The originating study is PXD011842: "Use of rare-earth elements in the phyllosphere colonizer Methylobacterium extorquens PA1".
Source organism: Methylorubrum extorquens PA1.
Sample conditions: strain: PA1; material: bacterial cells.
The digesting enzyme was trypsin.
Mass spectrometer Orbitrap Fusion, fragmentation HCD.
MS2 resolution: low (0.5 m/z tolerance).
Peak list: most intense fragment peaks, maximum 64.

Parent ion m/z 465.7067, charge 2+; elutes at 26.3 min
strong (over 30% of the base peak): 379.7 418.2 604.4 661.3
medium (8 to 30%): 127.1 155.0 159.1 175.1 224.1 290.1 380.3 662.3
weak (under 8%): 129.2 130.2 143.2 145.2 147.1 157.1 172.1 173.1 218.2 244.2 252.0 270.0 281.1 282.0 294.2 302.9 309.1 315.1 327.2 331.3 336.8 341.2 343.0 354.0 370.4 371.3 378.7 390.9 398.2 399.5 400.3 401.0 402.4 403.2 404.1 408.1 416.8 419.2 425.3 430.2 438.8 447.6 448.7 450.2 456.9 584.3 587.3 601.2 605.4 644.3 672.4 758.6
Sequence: DGPGWQDR - almost certain, 99%
PTMs: none
Theoretical neutral mass: 929.3991 Da
Precursor error: -0.3 ppm
Share of listed intensity explained: 65%
Bond coverage: 6 of 7
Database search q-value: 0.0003
Measured neutral mass: 929.399 Da
Identified fragments:
* 155.0 = b2-H2O
* 157.1 = y1-H2O
* 159.1 = imm. W
* 173.1 = b2
* 175.1 = y1
* 252.0 = b3-H2O
* 290.1 = y2
* 309.1 = b4-H2O
* 327.2 = b4
* 379.7 = y6²⁺
* 400.3 = y3-H2O
* 418.2 = y3
* 419.2 = y3 iso1
* 587.3 = y4-NH3
* 604.4 = y4
* 605.4 = y4 iso1
* 644.3 = y5-NH3
* 661.3 = y5
* 662.3 = y5 iso1